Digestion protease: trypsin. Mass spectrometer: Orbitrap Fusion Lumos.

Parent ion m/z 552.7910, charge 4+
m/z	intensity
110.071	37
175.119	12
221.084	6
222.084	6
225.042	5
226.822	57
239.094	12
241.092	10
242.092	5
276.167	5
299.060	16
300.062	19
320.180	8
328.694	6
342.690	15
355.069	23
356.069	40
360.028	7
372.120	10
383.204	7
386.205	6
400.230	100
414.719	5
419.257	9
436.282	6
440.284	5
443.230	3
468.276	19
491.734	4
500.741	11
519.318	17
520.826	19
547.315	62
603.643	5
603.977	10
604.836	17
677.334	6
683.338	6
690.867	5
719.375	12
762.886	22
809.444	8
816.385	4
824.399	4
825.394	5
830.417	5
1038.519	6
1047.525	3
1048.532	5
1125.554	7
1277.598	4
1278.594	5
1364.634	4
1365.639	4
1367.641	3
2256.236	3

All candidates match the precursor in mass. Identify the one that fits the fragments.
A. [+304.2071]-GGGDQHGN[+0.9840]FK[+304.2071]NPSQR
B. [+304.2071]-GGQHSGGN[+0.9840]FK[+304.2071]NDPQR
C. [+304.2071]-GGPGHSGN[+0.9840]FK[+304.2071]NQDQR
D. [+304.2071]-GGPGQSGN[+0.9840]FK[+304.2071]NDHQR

B
b and y ion matches: 3 for A, 14 for B, 2 for C and 2 for D.

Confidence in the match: 0.99
Fragment assignments: 175.119 (y1) | 400.230 (y3) | 604.836 (y7²⁺) | 690.867 (y9²⁺) | 719.375 (y10²⁺) | 762.886 (y11²⁺) | 419.257 (b2) | 547.315 (b3) | 342.690 (b4²⁺) | 386.205 (b5²⁺) | 414.719 (b6²⁺) | 443.230 (b7²⁺) | 500.741 (b8²⁺) | 603.643 (b12³⁺) | 383.204 (y3-NH3) | 491.734 (b8-H2O²⁺) | 519.318 (a3) | 809.444 (internal-N[+0.9840]FK[+304.2071]N) | 110.071 (immonium H) | 603.977 (b12³⁺ M+1)